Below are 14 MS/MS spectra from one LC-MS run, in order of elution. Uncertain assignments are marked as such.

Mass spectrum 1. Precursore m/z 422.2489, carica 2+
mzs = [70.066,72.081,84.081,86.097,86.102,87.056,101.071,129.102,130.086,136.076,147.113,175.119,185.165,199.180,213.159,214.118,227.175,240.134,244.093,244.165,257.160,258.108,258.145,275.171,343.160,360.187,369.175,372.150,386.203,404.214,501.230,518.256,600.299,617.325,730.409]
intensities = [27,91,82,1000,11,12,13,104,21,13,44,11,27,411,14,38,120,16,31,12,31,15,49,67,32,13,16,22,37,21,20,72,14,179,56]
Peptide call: LLVNEQK - strong, 90%
Calculated monoisotopic mass: 842.4862 Da; Residues whose order the peaks leave open: none
Labelled peaks:
| m/z | ion |
|---|---|
| 72.081 | imm(V) |
| 84.081 | imm(K-NH3) |
| 86.097 | imm(L/I) |
| 87.056 | imm(N) |
| 101.071 | imm(Q) |
| 129.102 | y1-H2O |
| 130.086 | y1-NH3 |
| 147.113 | y1 |
| 185.165 | int LV-CO |
| 199.180 | a2 |
| 213.159 | int LV |
| 214.118 | int VN |
| 227.175 | b2 |
| 244.093 | int NE |
| 257.160 | y2-H2O |
| 258.108 | int EQ |
| 258.145 | y2-NH3 |
| 275.171 | y2 |
| 343.160 | int VNE |
| 372.150 | int NEQ |
| 386.203 | y3-H2O |
| 404.214 | y3 |
| 501.230 | y4-NH3 |
| 518.256 | y4 |
| 600.299 | y5-NH3 |
| 617.325 | y5 |
| 730.409 | y6 |

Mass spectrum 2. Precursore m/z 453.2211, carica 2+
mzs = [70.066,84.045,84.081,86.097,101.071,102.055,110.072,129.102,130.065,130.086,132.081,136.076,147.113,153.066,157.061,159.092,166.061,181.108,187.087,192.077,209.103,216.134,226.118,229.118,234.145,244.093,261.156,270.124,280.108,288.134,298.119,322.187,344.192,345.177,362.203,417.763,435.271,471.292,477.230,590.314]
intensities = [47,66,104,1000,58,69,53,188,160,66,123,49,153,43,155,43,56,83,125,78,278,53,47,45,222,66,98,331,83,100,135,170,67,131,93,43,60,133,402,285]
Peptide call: EWIDQSK - strong, 95%
Calculated monoisotopic mass: 904.4290 Da; Residues whose order the peaks leave open: E1-W2
Labelled peaks:
| m/z | ion |
|---|---|
| 84.045 | imm(E-H2O) |
| 84.081 | imm(K-NH3) |
| 86.097 | imm(L/I) |
| 101.071 | imm(Q) |
| 102.055 | a1 |
| 129.102 | y1-H2O |
| 130.086 | y1-NH3 |
| 147.113 | y1 |
| 159.092 | imm(W) |
| 216.134 | y2-H2O |
| 229.118 | int ID |
| 234.145 | y2 |
| 244.093 | int DQ |
| 288.134 | a2 |
| 298.119 | b2-H2O |
| 344.192 | y3-H2O |
| 345.177 | y3-NH3 |
| 362.203 | y3 |
| 477.230 | y4 |
| 590.314 | y5 |

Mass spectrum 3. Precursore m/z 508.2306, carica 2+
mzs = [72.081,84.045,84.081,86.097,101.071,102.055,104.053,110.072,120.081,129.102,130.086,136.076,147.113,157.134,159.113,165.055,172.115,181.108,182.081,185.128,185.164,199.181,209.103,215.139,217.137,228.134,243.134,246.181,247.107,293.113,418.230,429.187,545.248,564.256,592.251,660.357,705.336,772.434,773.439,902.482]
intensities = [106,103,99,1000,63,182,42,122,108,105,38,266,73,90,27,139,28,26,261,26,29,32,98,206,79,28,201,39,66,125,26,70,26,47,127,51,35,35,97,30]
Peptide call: unassigned

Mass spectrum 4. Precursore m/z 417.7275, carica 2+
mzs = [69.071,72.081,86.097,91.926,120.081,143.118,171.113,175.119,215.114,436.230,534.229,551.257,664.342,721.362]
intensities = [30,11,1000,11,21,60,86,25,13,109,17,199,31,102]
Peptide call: LGIGGDFR - strong, 85%
Calculated monoisotopic mass: 833.4396 Da; Residues whose order the peaks leave open: G4-F7
Labelled peaks:
| m/z | ion |
|---|---|
| 86.097 | imm(L/I) |
| 120.081 | imm(F) |
| 143.118 | a2 |
| 171.113 | b2 |
| 175.119 | y1 |
| 534.229 | y5-NH3 |
| 551.257 | y5 |
| 664.342 | y6 |
| 721.362 | y7 |

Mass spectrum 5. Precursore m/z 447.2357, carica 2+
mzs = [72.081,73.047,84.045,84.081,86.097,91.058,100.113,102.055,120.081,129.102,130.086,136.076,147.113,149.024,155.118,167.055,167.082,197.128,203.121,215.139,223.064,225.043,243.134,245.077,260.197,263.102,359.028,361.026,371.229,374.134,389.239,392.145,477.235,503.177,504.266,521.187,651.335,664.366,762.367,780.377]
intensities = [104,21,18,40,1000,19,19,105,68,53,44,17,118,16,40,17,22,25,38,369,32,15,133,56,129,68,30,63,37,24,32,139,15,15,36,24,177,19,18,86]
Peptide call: LEFDEIK - strong, 95%
Calculated monoisotopic mass: 892.4542 Da; Residues whose order the peaks leave open: none
Labelled peaks:
| m/z | ion |
|---|---|
| 84.045 | imm(E-H2O) |
| 84.081 | imm(K-NH3) |
| 86.097 | imm(L/I) |
| 102.055 | imm(E) |
| 120.081 | imm(F) |
| 129.102 | y1-H2O |
| 130.086 | y1-NH3 |
| 147.113 | y1 |
| 215.139 | a2 |
| 243.134 | b2 |
| 245.077 | int DE |
| 260.197 | y2 |
| 263.102 | int FD |
| 371.229 | y3-H2O |
| 374.134 | int EFD-H2O |
| 389.239 | y3 |
| 392.145 | int EFD |
| 504.266 | y4 |
| 521.187 | int EFDE |
| 651.335 | y5 |
| 762.367 | y6-H2O |
| 780.377 | y6 |

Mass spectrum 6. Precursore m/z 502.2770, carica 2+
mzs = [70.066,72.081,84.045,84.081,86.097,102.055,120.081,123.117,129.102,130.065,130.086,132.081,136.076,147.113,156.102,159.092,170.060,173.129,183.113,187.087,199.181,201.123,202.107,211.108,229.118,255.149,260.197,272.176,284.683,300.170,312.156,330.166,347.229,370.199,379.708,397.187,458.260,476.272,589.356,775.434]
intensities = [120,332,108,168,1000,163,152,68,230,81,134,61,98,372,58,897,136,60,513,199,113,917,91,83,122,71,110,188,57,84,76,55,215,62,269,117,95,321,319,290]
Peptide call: EVWIESIK - very strong, 98%
Calculated monoisotopic mass: 1002.5386 Da; Residues whose order the peaks leave open: E1-V2
Labelled peaks:
| m/z | ion |
|---|---|
| 72.081 | imm(V) |
| 84.045 | imm(E-H2O) |
| 84.081 | imm(K-NH3) |
| 86.097 | imm(L/I) |
| 102.055 | a1 |
| 129.102 | y1-H2O |
| 130.086 | y1-NH3 |
| 147.113 | y1 |
| 159.092 | imm(W) |
| 201.123 | a2 |
| 211.108 | b2-H2O |
| 229.118 | b2 |
| 260.197 | y2 |
| 272.176 | int WI-CO |
| 300.170 | int WI |
| 312.156 | int IES-H2O |
| 330.166 | int IES |
| 347.229 | y3 |
| 379.708 | y6-NH3²⁺ |
| 397.187 | b3-H2O |
| 458.260 | y4-H2O |
| 476.272 | y4 |
| 589.356 | y5 |
| 775.434 | y6 |

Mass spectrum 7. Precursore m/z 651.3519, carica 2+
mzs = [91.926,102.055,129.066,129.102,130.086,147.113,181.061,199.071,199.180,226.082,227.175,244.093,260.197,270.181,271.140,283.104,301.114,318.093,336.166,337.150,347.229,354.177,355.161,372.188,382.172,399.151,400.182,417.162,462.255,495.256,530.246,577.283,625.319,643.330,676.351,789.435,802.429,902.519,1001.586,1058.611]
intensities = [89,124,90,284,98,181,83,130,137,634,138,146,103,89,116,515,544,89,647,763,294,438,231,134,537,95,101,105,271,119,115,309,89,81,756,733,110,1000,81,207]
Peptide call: no peptide assigned

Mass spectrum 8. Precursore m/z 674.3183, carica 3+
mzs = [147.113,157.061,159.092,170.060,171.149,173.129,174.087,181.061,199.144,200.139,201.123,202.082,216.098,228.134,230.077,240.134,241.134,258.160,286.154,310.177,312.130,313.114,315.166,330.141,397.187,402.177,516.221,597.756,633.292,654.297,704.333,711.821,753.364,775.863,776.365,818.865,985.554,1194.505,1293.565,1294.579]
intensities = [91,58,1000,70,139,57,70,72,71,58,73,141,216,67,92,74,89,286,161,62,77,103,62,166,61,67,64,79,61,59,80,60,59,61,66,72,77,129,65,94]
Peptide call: unknown

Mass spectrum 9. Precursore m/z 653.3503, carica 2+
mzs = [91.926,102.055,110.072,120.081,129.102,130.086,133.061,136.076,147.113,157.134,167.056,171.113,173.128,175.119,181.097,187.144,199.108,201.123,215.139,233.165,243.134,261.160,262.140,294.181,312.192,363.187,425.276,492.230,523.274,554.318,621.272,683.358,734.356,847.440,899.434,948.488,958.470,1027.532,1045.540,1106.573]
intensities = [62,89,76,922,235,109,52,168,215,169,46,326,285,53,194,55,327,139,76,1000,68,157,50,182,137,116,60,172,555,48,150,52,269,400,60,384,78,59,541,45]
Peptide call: FIPTLLEETDK - very strong, 99%
Calculated monoisotopic mass: 1304.6864 Da; Residues whose order the peaks leave open: F1-I2
Labelled peaks:
| m/z | ion |
|---|---|
| 102.055 | imm(E) |
| 120.081 | imm(F) |
| 129.102 | y1-H2O |
| 130.086 | y1-NH3 |
| 147.113 | y1 |
| 171.113 | int PT-CO |
| 181.097 | int PT-H2O |
| 187.144 | int TL-CO |
| 199.108 | int PT |
| 215.139 | int TL |
| 233.165 | a2 |
| 243.134 | int LE |
| 261.160 | b2 |
| 262.140 | y2 |
| 294.181 | int IPT-H2O |
| 312.192 | int IPT |
| 363.187 | y3 |
| 425.276 | int IPTL |
| 492.230 | y4 |
| 523.274 | y9²⁺ |
| 554.318 | int PTLLE |
| 621.272 | y5 |
| 683.358 | int PTLLEE |
| 734.356 | y6 |
| 847.440 | y7 |
| 948.488 | y8 |
| 1027.532 | y9-H2O |
| 1045.540 | y9 |

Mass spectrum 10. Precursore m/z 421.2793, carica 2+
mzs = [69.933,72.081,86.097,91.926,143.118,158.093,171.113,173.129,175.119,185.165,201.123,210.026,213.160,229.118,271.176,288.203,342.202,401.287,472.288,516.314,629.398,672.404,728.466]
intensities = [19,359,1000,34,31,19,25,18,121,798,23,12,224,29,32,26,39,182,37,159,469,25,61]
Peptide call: LVIDLIR - strong, 95%
Calculated monoisotopic mass: 840.5433 Da; Residues whose order the peaks leave open: none
Labelled peaks:
| m/z | ion |
|---|---|
| 72.081 | imm(V) |
| 86.097 | imm(L/I) |
| 158.093 | y1-NH3 |
| 175.119 | y1 |
| 185.165 | a2 |
| 201.123 | int ID-CO |
| 213.160 | b2 |
| 229.118 | int ID |
| 271.176 | y2-NH3 |
| 288.203 | y2 |
| 342.202 | int IDL |
| 401.287 | y3 |
| 516.314 | y4 |
| 629.398 | y5 |
| 728.466 | y6 |

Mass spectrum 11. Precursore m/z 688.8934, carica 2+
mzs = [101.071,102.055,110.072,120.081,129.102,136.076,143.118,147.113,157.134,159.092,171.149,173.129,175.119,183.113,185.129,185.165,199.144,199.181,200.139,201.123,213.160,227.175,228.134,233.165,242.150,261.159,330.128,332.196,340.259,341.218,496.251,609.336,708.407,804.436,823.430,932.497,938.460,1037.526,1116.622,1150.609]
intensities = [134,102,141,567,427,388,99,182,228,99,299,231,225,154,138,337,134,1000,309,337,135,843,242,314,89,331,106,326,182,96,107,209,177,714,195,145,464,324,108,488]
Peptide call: FLALQPGQIFSR - moderate, 65%
Labelled peaks:
| m/z | ion |
|---|---|
| 101.071 | imm(Q) |
| 120.081 | imm(F) |
| 175.119 | y1 |
| 233.165 | a2 |
| 261.159 | b2 |
| 332.196 | b3 |
| 804.436 | y7 |
| 932.497 | y8 |
| 1116.622 | y10 |

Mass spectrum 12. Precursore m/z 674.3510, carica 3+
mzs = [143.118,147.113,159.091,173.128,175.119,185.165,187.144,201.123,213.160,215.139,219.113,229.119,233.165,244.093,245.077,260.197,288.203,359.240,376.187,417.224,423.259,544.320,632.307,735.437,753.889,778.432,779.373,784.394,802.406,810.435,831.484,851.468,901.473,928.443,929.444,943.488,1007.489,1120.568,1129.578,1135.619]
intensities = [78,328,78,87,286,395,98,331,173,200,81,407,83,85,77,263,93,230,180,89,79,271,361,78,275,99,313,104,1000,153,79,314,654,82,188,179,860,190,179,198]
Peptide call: KGM[+15.9949]ADIFLDIVEENAALR - very strong, 99%
Calculated monoisotopic mass: 2020.0299 Da; Residues whose order the peaks leave open: K1-I6, N14-A15
Labelled peaks:
| m/z | ion |
|---|---|
| 175.119 | y1 |
| 185.165 | int IV-CO |
| 201.123 | int DI-CO |
| 213.160 | int IV |
| 229.119 | int DI |
| 244.093 | int EN |
| 288.203 | y2 |
| 359.240 | y3 |
| 376.187 | int DIF |
| 544.320 | y5 |
| 632.307 | b6 |
| 779.373 | b7 |
| 784.394 | y7-H2O |
| 802.406 | y7 |
| 901.473 | y8 |
| 943.488 | b9-CH4SO |
| 1007.489 | b9 |
| 1120.568 | b10 |
| 1129.578 | y10 |

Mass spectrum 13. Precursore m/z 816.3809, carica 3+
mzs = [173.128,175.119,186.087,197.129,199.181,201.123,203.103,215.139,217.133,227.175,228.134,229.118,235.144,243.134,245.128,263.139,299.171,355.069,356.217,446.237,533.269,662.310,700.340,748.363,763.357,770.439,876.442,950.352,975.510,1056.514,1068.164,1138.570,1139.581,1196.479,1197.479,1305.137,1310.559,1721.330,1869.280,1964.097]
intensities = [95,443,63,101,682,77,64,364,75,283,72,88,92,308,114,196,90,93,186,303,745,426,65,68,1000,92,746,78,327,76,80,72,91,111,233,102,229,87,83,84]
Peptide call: GTTDDWEYVELYVITESGVDR - strong, 90%
Calculated monoisotopic mass: 2446.1176 Da; Residues whose order the peaks leave open: G1-E10, G18-D20
Labelled peaks:
| m/z | ion |
|---|---|
| 175.119 | y1 |
| 197.129 | int IT-H2O |
| 201.123 | int VE-CO |
| 203.103 | int TT |
| 215.139 | int IT |
| 229.118 | int VE |
| 235.144 | int YV-CO |
| 243.134 | int EL |
| 263.139 | int YV |
| 446.237 | y4 |
| 533.269 | y5 |
| 662.310 | y6 |
| 763.357 | y7 |
| 876.442 | y8 |
| 950.352 | b8-H2O |
| 975.510 | y9 |
| 1138.570 | y10 |
| 1139.581 | y10 M+1 |
| 1196.479 | b10 |

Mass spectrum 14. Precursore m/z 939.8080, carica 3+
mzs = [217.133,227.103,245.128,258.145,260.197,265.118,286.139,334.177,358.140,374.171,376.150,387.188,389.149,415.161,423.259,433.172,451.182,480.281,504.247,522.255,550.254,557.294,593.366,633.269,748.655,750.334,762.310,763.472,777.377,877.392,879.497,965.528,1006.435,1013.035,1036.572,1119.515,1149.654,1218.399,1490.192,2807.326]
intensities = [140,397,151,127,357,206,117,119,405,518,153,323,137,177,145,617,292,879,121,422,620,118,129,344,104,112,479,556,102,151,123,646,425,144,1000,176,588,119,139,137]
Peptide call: EYTGVPFPEFMQEIIASDGLIGYIK - strong, 90%
Calculated monoisotopic mass: 2816.3983 Da; Residues whose order the peaks leave open: E1-G4, P6-I14, S17-D18, G19-L20, I24-K25
Labelled peaks:
| m/z | ion |
|---|---|
| 217.133 | int PF-CO |
| 227.103 | int PE |
| 245.128 | int PF |
| 258.145 | int TGV |
| 260.197 | y2 |
| 265.118 | a2 |
| 286.139 | int DGL |
| 334.177 | int IGY |
| 374.171 | int FPE |
| 376.150 | b3-H2O |
| 387.188 | int IASD |
| 389.149 | int MQE |
| 423.259 | y3 |
| 433.172 | b4-H2O |
| 451.182 | b4 |
| 480.281 | y4 |
| 522.255 | a5 |
| 550.254 | b5 |
| 593.366 | y5 |
| 633.269 | int PEFMQ |
| 762.310 | int PEFMQE |
| 763.472 | y7 |
| 965.528 | y9 |
| 1036.572 | y10 |
| 1149.654 | y11 |

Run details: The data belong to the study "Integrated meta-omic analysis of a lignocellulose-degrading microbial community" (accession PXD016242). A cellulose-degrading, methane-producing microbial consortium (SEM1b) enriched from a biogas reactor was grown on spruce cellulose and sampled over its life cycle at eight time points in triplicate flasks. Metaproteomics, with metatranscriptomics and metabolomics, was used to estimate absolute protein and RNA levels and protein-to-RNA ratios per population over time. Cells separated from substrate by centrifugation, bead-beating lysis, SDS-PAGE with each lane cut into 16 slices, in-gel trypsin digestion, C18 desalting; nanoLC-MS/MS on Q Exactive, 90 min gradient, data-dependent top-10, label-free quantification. Conditions of this sample: organism: SEM1b microbial consortium (Ruminiclostridium thermocellum, Coprothermobacter proteolyticus, Methanothermobacter thermautotrophicus and others); material: cells from culture; medium: spruce cellulose medium; time: 13 h. Enzymatic digestion was performed using trypsin. Acquired on Q Exactive with HCD.